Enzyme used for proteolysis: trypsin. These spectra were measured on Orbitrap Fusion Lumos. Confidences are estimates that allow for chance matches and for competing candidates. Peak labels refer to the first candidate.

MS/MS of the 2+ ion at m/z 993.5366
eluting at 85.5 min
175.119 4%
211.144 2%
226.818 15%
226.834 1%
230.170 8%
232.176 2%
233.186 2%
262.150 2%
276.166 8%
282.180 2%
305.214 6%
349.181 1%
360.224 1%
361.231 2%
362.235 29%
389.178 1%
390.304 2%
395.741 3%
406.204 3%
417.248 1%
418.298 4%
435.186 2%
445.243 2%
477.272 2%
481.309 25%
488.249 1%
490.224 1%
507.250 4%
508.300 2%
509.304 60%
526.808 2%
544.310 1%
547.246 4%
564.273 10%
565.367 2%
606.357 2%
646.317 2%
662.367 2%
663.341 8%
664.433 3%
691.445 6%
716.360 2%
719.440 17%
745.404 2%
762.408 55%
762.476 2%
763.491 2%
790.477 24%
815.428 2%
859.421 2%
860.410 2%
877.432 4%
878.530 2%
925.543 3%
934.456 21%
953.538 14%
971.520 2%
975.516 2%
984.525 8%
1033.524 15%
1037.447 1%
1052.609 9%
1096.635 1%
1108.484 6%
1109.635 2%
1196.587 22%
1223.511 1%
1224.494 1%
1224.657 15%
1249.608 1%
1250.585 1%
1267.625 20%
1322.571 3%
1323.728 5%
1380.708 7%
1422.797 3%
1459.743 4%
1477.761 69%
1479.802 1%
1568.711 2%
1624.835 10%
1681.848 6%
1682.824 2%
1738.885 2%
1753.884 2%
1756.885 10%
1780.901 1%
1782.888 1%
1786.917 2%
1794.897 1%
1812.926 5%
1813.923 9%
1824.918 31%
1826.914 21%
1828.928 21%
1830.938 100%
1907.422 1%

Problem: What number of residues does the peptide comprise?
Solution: Residue count: 17.

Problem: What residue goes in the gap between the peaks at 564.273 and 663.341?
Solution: Measured gap 99.068 versus residue mass 99.068: a match to valine (V).

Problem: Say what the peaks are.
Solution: 175.119 y1; 262.150 y2; 349.181 y3; 406.204 y4; 507.250 y5; 564.273 y6; 663.341 y7; 762.408 y8; 877.432 y9; 934.456 y10; 1033.524 y11; 1196.587 y12; 1267.625 y13; 1380.708 y14; 1477.761 y15; 1624.835 y16; 362.235 b1; 509.304 b2; 606.357 b3; 719.440 b4; 790.477 b5; 953.538 b6; 1052.609 b7; 1109.635 b8; 1224.657 b9; 1323.728 b10; 1422.797 b11; 1479.802 b12; 389.178 y4-NH3; 490.224 y5-NH3; 547.246 y6-NH3; 646.317 y7-NH3; 859.421 y9-H2O; 860.410 y9-NH3; 1249.608 y13-H2O; 1459.743 y15-H2O; 481.309 a2; 691.445 a4; 925.543 a6; 984.525 precursor-H2O^2+; 211.144 int. PL; 282.180 int. PLA; 435.186 int. YVGD; 445.243 int. PLAY; 544.310 int. PLAYV; 305.214 whole tag

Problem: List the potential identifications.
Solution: [TMTpro]-GFPLAYVGDVVGTGSSR
Match confidence: 0.99
Competing matches: n/a

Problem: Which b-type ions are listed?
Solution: b1, b2, b3, b4, b5, b6, b7, b8, b9, b10, b11 and b12.

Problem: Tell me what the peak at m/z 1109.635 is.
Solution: At m/z 1109.635: b8, corresponding to the first 8 residues (GFPLAYVG), charge 1+.